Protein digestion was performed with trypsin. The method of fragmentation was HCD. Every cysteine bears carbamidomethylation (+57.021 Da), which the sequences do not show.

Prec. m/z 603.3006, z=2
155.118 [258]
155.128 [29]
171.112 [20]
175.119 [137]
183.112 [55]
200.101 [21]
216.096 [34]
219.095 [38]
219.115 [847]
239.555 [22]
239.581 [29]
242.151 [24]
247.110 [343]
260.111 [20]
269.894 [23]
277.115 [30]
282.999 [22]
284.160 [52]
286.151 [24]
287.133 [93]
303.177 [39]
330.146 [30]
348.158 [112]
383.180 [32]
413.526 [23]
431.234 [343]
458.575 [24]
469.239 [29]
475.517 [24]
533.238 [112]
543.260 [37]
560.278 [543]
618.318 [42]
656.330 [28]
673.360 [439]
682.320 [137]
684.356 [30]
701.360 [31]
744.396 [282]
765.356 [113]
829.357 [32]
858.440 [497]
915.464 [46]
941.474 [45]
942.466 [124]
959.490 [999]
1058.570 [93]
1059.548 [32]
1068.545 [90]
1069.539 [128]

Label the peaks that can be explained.
175.119 (y1), 303.177 (y2), 431.234 (y4), 560.278 (y5), 673.360 (y6), 744.396 (y7), 858.440 (y8), 959.490 (y9), 247.110 (b2), 348.158 (b3), 533.238 (b5), 286.151 (y2-17), 656.330 (y6-17), 941.474 (y9-18), 942.466 (y9-17), 183.112 (b2-64), 284.160 (b3-64), 330.146 (b3-18), 469.239 (b5-64), 219.115 (a2), 200.101 (int(AQ)), 216.096 (int(TN)), 287.133 (int(TNA))

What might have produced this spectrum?
* M[+15.9949]VTNAIEGAQR (99%)

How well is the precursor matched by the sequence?
Compared with the calculated m/z (603.3008), the error amounts to -0.3 ppm.

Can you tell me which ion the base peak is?
The m/z 959.490 peak is y9, meaning the last 9 residues (TNAIEGAQR), charge 1+.

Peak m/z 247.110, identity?
The ion at m/z 247.110 is b2, corresponding to the first 2 residues (MV), charge 1+.

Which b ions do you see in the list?
b2, b3 and b5.